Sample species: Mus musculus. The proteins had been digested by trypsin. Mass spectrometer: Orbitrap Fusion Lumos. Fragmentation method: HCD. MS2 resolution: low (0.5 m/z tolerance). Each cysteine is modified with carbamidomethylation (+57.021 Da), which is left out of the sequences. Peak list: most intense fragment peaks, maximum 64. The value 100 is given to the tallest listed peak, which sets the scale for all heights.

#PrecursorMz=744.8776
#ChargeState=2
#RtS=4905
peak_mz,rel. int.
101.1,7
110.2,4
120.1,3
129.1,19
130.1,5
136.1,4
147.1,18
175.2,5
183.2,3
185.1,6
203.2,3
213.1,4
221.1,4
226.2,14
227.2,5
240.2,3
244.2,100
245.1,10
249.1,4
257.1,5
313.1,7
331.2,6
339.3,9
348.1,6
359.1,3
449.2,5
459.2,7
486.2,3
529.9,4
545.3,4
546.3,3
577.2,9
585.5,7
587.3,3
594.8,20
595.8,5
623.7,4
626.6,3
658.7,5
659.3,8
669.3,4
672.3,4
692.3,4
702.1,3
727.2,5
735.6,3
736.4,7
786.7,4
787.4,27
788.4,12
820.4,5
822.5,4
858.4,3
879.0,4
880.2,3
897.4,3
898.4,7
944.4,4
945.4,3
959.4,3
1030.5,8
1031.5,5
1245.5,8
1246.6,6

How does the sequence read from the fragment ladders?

From precursor m/z 744.8776 and charge 2+, the neutral mass comes to 1487.741 Da.

Beginning at water plus a proton (19.018), read the y ions from the C-terminus:
y1 147.1: +128.1 = K/Q
y2 244.2: +97.1 = P
y3 359.1: +114.9 = D
y4 545.3: +186.2 = W
y5 692.3: +147.0 = F
y6 820.4: +128.1 = K/Q
y8 1030.5: +210.1 = a gap (could be L/I + P, in either order)
From the last y ion to the intact peptide (MH+): 458.2 = a stretch of undetermined residues

Beginning at a proton (1.007), read the b ions from the N-terminus:
b2 203.2: +202.2 = a gap (could be A + M, or D + S, or T + T, in either order)
b3 331.2: +128.0 = K/Q
b4 459.2: +128.0 = K/Q
b6 669.3: +210.1 = a gap (could be L/I + P, in either order)
b8 944.4: +275.1 = a gap (could be C(+57.02) + D, or F + K/Q, or K/Q + M(+15.99), in either order)
b10 1245.5: +301.1 = a gap (could be D + W, in either order)
The last b ion falls 225.2 short of MH+ minus water, which corresponds to a gap (could be K/Q + P, in either order)

These steps get as far as [202.2](K/Q)(K/Q)[210.1](K/Q)FWDP(K/Q), leaving the gaps open.

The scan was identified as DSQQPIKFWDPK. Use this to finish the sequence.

202.2: DS, 202.059 by calculation
210.1: PI, 210.137 by calculation
Whole peptide: calculated 1487.741 Da, measured 1487.741.

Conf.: confident, 99%
Marked peaks: 147.1 [y1], 244.2 [y2], 359.1 [y3], 545.3 [y4], 692.3 [y5], 820.4 [y6], 1030.5 [y8], 203.2 [b2], 331.2 [b3], 459.2 [b4], 669.3 [b6], 944.4 [b8], 1245.5 [b10], 129.1 [y1-H2O], 226.2 [y2-H2O], 185.1 [b2-H2O], 313.1 [b3-H2O], 175.2 [a2], 120.1 [imm. F], 945.4 [b8 isotope], 1031.5 [y8 isotope], 1246.6 [b10 isotope]